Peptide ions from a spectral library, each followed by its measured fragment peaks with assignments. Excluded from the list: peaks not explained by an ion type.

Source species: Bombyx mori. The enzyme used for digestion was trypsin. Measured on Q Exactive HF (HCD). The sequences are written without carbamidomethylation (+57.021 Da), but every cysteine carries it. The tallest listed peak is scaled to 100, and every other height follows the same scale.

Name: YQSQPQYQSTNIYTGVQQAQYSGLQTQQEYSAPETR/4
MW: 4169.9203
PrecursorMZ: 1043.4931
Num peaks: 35
136.08 51 immonium Y
175.12 13 y1
216.10 8 internal-QS
226.12 9 internal-QP
230.11 7 internal-QT
257.13 8 internal-QQ
275.10 5 b2-NH3
276.17 18 y2
292.13 31 b2
328.16 6 internal-QQA
379.16 6 b3
489.21 11 b4-H2O
502.26 100 y4
507.22 24 b4
517.24 9 internal-QPQY
573.30 30 y5
660.33 38 y6
732.34 11 b6
823.40 38 y7
847.91 5 y15 2+
895.40 11 b7
929.44 5 y16 2+
929.94 8 y16 2+ 13C
952.44 24 y8
993.47 5 y17 2+
1023.46 12 b8
1028.99 5 y18 2+
1080.50 24 y9
1148.54 6 y20-NH3 2+
1157.05 6 y20 2+
1208.56 11 y10
1309.61 14 y11
1325.58 5 b11
1437.67 7 y12
1438.67 15 b12
Confidence in the match: 99%

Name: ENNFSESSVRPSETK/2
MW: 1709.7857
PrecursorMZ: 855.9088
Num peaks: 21
120.08 22 immonium F
129.10 53 y1-H2O
130.09 19 y1-NH3
147.11 28 y1
226.08 26 b2-H2O
244.09 35 b2
248.16 31 y2
340.13 38 b3-H2O
358.14 28 b3
561.29 23 y5
717.39 20 y6
734.36 13 y13 2+
846.90 42 prec-H2O 2+
847.40 60 prec-NH3 2+
903.49 22 y8
990.52 49 y9
1101.56 16 y10-H2O
1119.57 36 y10
1150.52 16 b10
1206.60 100 y11
1353.67 27 y12
Confidence in the match: 99%

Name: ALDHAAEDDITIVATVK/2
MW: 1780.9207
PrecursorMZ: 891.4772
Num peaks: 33
129.10 96 y1-H2O
130.09 47 y1-NH3
147.11 82 y1
209.10 30 internal-HA
215.14 46 internal-IT
225.10 33 internal-DH-CO
246.18 38 y2
253.09 35 internal-DH
347.23 37 y3
409.22 55 a4
418.27 56 y4
437.22 66 b4
480.26 37 a5
508.25 87 b5
517.34 38 y5
567.76 58 b11-H2O 2+
576.76 31 b11 2+
579.29 37 b6
624.30 35 b12-H2O 2+
708.33 26 b7
741.90 48 y14 2+
799.41 25 y15 2+
938.39 48 b9
1051.47 46 b10
1074.61 29 y10
1134.51 100 b11-H2O
1152.53 85 b11
1203.66 39 y11
1247.60 36 b12-H2O
1265.60 40 b12
1274.69 95 y12
1345.73 74 y13
1364.68 29 b13
Confidence in the match: 99%